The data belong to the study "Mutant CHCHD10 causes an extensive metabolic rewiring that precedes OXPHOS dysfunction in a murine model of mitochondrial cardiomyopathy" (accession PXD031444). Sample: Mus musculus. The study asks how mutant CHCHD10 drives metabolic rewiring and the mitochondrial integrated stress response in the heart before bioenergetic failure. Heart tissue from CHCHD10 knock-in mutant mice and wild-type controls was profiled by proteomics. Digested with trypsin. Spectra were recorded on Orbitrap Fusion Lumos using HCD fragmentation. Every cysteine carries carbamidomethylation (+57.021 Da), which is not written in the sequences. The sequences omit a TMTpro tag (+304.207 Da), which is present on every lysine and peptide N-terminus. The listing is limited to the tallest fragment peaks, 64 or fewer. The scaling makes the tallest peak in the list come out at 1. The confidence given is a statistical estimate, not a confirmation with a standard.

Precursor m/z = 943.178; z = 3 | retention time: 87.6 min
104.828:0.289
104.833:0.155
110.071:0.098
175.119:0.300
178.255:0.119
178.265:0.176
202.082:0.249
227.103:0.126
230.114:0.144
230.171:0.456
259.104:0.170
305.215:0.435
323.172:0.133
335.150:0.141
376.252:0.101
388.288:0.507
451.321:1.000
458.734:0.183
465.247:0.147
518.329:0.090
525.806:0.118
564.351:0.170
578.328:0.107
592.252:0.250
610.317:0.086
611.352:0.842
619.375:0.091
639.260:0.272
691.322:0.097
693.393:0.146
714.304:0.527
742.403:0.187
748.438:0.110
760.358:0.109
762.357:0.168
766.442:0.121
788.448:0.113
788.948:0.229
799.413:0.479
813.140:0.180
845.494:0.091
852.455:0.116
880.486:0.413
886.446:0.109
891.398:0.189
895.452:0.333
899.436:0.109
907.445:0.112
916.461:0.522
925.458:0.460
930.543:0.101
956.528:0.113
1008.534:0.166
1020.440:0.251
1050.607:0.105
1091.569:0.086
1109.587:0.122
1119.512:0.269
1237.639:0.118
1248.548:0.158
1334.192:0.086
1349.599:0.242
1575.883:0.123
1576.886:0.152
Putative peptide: AAATFNPELITHILDGSPENTRR - 90%
Chemical formula: C117[13C]7H200N34[15N]2O39
Calculated mass: 2826.4949 Da
Share of listed intensity explained: 19%
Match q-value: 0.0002
Measured neutral mass: 2826.512 Da
Residues the ladder does not order: P7-D15, G16-R22
Interpreted peaks:
104.828:0.289 ?
104.833:0.155 ?
110.071:0.098 immonium H
175.119:0.300 y1
178.255:0.119 ?
178.265:0.176 ?
202.082:0.249 ?
227.103:0.126 ?
230.114:0.144 ?
230.171:0.456 ?
259.104:0.170 ?
305.215:0.435 cleaved tag
323.172:0.133 ?
335.150:0.141 ?
376.252:0.101 b1
388.288:0.507 ?
451.321:1.000 ?
458.734:0.183 y8(2+)
465.247:0.147 ?
518.329:0.090 b3
525.806:0.118 ?
564.351:0.170 ?
578.328:0.107 ?
592.252:0.250 ?
610.317:0.086 ?
611.352:0.842 ?
619.375:0.091 b4
639.260:0.272 ?
691.322:0.097 ?
693.393:0.146 ?
714.304:0.527 ?
742.403:0.187 ?
748.438:0.110 b5-H2O
760.358:0.109 ?
762.357:0.168 ?
766.442:0.121 b5
788.448:0.113 ?
788.948:0.229 ?
799.413:0.479 ?
813.140:0.180 ?
845.494:0.091 ?
852.455:0.116 ?
880.486:0.413 b6
886.446:0.109 ?
891.398:0.189 ?
895.452:0.333 ?
899.436:0.109 y8-NH3
907.445:0.112 ?
916.461:0.522 y8
925.458:0.460 ?
930.543:0.101 ?
956.528:0.113 b15(2+)
1008.534:0.166 ?
1020.440:0.251 ?
1050.607:0.105 ?
1091.569:0.086 ?
1109.587:0.122 ?
1119.512:0.269 ?
1237.639:0.118 ?
1248.548:0.158 ?
1334.192:0.086 ?
1349.599:0.242 ?
1575.883:0.123 ?
1576.886:0.152 ?